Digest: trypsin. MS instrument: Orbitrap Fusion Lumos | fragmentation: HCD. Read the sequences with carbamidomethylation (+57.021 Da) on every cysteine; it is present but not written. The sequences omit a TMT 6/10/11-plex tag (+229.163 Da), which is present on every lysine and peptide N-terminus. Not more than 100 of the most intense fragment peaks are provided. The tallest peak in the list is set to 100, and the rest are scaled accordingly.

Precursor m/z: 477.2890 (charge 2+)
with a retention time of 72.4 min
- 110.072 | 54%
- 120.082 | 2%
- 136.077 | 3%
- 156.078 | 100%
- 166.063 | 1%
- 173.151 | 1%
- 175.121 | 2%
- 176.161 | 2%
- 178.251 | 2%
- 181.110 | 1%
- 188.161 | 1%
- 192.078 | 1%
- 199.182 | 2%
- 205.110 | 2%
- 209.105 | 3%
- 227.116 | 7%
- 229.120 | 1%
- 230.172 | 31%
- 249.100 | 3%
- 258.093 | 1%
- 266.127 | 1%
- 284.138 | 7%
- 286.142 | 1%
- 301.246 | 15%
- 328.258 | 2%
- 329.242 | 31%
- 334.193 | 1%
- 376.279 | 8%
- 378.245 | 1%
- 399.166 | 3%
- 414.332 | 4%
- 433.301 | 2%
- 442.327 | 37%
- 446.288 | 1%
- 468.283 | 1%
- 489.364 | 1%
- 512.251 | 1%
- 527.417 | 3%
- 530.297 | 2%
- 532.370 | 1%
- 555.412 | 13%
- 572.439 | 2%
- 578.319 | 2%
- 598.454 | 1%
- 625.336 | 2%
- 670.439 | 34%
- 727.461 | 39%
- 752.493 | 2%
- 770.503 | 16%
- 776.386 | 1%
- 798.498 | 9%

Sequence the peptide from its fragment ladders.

The neutral mass is 952.563 Da for the 2+ precursor at m/z 477.2890.

The y-ion series, read from the C-terminus, with a start of 19.018 (water plus a proton):
y1 156.078: +137.060 = H
y2 227.116: +71.038 = A
y3 284.138: +57.022 = G
y4 399.166: +115.028 = D
y5 512.251: +113.085 = L/I
y6 625.336: +113.085 = L/I
Going from the last y ion to the whole peptide (MH+): 328.23 = V with the terminal +229.16

The b series is read from the N-terminus and starts from a proton (1.007):
b1 329.242: +328.235 = V with the terminal +229.16
b2 442.327: +113.085 = L/I
b3 555.412: +113.085 = L/I
b4 670.439: +115.027 = D
b5 727.461: +57.022 = G
b6 798.498: +71.037 = A
Interval from the last b ion to the full peptide (MH+ less H2O): 137.06 = H

VLIDGAH, calculated mass 952.554 Da, is the peptide that was matched. The ladders do not distinguish L from I.

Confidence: 0.99
Peak annotations: {"immonium H": 110.07, "y1": 156.08, "y2-H2O": 209.11, "y2": 227.12, "int. ID": 229.12, "whole tag": 230.17, "y3-H2O": 266.13, "y3": 284.14, "int. IDG": 286.14, "a1": 301.25, "b1": 329.24, "y4": 399.17, "a2": 414.33, "b2": 442.33, "parent-H2O++": 468.28, "y5": 512.25, "a3": 527.42, "b3": 555.41, "y6": 625.34, "b4": 670.44, "b5": 727.46, "a6": 770.50, "b6": 798.50}